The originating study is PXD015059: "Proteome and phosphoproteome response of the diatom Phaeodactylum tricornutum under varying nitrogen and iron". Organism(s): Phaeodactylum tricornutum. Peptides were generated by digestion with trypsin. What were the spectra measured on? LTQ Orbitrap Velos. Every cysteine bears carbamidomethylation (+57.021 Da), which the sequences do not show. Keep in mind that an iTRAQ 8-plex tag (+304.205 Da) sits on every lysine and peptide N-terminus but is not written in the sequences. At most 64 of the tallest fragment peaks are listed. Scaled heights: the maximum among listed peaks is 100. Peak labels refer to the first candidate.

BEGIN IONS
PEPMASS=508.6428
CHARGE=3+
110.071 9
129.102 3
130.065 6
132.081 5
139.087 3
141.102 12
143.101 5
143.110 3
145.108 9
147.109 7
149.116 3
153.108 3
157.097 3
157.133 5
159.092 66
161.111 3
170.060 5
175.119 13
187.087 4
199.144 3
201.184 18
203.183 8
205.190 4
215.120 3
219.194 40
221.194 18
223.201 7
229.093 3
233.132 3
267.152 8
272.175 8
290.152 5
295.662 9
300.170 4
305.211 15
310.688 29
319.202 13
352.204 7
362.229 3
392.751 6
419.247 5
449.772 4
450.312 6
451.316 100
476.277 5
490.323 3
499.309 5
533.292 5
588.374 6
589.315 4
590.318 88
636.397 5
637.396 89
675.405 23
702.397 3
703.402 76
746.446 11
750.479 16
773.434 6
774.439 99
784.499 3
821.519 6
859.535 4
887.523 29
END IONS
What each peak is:
451.316 y1
637.396 y2
319.202 y2^2+
750.479 y3
821.519 y4
362.229 b1
476.277 b3
533.292 b4
590.318 b5
703.402 b6
774.439 b7
887.523 b8
310.688 y2-17^2+
675.405 a6
746.446 a7
229.093 internal GGGG
272.175 internal LW-28
300.170 internal LW
159.092 immonium W
305.211 tag ion
Proposed sequence: GGGGGLALWK 0.99
Modified residues: only the fixed ones; Chemical formula: C56[13C]14H114N18[15N]2O17; Monoisotopic mass: 1522.9081 Da; Precursor mass error: -1.0 ppm; Share of listed intensity explained: 70%; Cleavages seen: 8 of 9; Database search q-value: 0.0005; Species: Phaeodactylum tricornutum; Precursor neutral mass: 1522.907 Da; Order not shown by the fragments: none